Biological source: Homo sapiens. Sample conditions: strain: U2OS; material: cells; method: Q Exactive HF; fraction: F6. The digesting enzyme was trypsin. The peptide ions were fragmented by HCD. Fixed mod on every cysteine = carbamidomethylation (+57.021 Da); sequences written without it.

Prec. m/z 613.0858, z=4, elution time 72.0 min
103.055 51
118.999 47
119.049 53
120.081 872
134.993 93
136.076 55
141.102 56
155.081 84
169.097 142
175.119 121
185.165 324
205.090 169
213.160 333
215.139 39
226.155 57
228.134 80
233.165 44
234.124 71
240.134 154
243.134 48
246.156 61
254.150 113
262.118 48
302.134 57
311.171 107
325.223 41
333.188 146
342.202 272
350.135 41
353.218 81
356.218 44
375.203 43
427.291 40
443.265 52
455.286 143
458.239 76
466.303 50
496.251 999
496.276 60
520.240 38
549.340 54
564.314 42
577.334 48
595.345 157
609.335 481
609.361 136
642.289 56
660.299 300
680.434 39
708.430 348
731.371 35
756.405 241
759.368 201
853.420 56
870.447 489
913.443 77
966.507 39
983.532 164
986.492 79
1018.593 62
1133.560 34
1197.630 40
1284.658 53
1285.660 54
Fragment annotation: 175.119 y1 +R, 246.156 y2 +A, 333.188 y3 +S, 496.251 y4 +Y, 609.335 y5 +I, 756.405 y6 +F, 870.447 y7 +N, 983.532 y8 +L, 1197.630 y10 +DV, 1284.658 y11 +S, 213.160 b2 +VL, 342.202 b3 +E, 455.286 b4 +L, 609.361 b6 +PG, 708.430 b7 +V, 1018.593 b11, 853.420 y7-NH3, 966.507 y8-NH3, 185.165 a2, 427.291 a4, 680.434 a7, 141.102 PA-CO internal, 155.081 PG internal, 169.097 PA internal, 215.139 LE-CO internal, 228.134 LN internal, 234.124 NF-CO internal, 240.134 PAA internal, 243.134 LE internal, 254.150 PGV internal, 262.118 NF internal, 302.134 SDV internal, 311.171 PAAA internal, 350.135 FSD internal, 356.218 LEL internal, 375.203 LNF internal, 458.239 PAAAF internal, 120.081 imm(F), 136.076 imm(Y), 1285.660 y11 M+1
Rank 1: VLELPGVPAAAFSDVLNFIYSAR
Assignment confidence: firm, 99%
Not ruled out: none found
Modifications: none; Elemental formula: C115H177N27O32; Precursor mass error: +3.6 ppm; Source protein: Zinc finger and BTB domain-containing protein 4 (ZBTB4, Q9P1Z0); Residues: 125-147; Taxon: Homo sapiens; Observed mass: 2448.314 Da; Stretches of unproven order: V1-L2, P5-G6, P8-A11, D14-V15